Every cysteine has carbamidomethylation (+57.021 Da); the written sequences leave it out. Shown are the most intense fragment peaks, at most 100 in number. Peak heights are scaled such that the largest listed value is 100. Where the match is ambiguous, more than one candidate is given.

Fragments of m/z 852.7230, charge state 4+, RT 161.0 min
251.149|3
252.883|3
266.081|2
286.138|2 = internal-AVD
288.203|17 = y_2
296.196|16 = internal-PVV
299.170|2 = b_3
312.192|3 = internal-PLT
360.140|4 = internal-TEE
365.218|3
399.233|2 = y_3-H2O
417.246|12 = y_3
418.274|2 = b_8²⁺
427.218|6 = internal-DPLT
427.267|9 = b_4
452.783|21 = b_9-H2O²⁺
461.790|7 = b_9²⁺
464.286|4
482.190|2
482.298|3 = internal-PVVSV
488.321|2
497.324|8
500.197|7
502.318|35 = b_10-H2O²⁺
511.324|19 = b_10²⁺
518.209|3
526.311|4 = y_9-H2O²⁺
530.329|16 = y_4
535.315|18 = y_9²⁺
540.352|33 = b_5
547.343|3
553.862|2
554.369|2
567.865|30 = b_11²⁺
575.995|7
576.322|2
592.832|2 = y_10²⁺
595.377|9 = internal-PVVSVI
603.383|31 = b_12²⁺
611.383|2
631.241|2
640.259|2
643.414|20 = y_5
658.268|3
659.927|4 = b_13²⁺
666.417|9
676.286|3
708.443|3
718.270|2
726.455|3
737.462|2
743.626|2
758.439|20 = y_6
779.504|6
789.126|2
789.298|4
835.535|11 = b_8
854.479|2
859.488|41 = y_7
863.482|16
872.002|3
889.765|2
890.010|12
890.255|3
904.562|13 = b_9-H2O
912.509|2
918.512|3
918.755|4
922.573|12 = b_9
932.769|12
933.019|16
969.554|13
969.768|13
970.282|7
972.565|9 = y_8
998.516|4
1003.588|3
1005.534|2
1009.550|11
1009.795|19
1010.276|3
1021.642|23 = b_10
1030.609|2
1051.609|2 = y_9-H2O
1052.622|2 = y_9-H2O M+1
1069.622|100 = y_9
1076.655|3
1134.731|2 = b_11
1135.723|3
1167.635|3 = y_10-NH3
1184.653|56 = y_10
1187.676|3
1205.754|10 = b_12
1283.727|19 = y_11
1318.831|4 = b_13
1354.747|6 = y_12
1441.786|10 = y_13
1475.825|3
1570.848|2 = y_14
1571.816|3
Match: LANKIPVVSVIAIMGTTEESAVDPLTDILELR, firm, 99%
Mods: none
Molecular formula: C151H259N37O49S
Theoretical neutral mass: 3406.8633 Da
Precursor error: -0.1 ppm
Intensity explained: 71%
Cleavages seen: 22 of 31
Residues whose order the peaks leave open: L1-N3, P6-V8, M14-E18, L31-R32

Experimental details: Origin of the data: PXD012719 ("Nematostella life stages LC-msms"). Species: Nematostella vectensis. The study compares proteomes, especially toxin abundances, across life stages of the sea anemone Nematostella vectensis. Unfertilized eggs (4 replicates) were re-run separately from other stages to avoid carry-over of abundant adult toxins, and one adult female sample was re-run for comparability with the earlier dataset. The sample was digested using trypsin. Instrument and fragmentation method: Q Exactive, HCD.